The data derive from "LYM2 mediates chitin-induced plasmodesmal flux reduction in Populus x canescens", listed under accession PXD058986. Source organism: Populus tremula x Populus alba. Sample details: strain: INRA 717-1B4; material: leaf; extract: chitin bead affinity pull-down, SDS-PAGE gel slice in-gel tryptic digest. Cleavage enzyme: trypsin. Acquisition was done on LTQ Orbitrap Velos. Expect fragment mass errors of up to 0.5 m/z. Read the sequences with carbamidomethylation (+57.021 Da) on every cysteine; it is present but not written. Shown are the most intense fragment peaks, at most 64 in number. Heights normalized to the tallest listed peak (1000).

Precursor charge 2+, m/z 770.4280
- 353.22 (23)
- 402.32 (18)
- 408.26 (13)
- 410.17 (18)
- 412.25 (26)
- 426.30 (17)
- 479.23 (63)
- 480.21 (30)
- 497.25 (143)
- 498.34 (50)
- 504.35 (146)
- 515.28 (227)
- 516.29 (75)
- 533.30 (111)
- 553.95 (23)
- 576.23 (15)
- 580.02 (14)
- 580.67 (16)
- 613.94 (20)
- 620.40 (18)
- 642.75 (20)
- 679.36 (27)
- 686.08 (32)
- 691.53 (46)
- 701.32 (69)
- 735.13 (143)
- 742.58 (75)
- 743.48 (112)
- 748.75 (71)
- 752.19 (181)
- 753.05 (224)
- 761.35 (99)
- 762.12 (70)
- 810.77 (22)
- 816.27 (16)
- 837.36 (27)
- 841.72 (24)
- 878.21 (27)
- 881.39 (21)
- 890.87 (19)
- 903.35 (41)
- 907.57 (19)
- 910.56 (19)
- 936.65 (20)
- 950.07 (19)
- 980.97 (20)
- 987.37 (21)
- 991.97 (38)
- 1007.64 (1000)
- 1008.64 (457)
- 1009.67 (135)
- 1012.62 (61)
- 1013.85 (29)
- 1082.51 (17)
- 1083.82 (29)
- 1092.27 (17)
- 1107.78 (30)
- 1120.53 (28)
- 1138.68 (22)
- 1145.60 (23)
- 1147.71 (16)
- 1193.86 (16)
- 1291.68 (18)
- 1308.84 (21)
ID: TTGSSVPPQGLLGLGR
Estimated probability: 0.90
Mass error: -0.1 ppm
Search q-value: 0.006
Precursor neutral mass: 1538.841 Da
Order taken from the database: T1-S5, P7-L12, G13-L14, G15-R16
Peak identities:
497.25 → y5-H2O+
504.35 → y10++
515.28 → y5+ or b6-H2O+
533.30 → b6+
553.95 → y11++
761.35 → precursor-H2O++
837.36 → b9-H2O+
1007.64 → y10+
1008.64 → y10+ isotope
1120.53 → b12-H2O+
1138.68 → b12+
1308.84 → b14+